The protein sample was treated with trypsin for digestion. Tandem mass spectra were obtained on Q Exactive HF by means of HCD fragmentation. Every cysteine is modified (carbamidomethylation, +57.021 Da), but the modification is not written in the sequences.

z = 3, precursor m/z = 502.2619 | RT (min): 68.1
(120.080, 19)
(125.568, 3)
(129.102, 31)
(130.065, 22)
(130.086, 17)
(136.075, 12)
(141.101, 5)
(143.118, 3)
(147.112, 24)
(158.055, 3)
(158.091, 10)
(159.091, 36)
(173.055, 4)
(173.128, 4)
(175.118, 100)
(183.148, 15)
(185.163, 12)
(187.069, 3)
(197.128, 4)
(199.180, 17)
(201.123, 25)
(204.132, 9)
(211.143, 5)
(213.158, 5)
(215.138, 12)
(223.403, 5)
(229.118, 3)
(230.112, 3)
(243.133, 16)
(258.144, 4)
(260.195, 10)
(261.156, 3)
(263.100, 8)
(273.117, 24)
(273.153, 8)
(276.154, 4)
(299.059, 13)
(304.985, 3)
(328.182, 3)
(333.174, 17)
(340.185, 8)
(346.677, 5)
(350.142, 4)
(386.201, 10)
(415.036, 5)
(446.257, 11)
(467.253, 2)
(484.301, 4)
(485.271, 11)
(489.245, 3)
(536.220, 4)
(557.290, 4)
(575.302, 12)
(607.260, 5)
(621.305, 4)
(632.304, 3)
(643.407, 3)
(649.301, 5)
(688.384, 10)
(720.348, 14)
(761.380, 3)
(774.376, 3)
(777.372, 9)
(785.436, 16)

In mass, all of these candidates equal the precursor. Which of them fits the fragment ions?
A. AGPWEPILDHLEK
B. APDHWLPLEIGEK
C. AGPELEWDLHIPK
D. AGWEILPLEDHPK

The answer is B. Matched b and y ions per candidate: 2 for A, 9 for B, 1 for C and 1 for D.

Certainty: confident, 99%
Fragment annotation: {"y1-H2O": 129.10, "y1-NH3": 130.09, "a2": 141.10, "y1": 147.11, "imm(W)": 159.09, "y2-H2O": 258.14, "y2": 276.15, "y3": 333.17, "int. PLE": 340.19, "int. PDH": 350.14, "y4": 446.26, "int. PDHW": 536.22, "y5-H2O": 557.29, "y5": 575.30, "b5": 607.26, "y6": 688.38, "b6": 720.35, "y7": 785.44}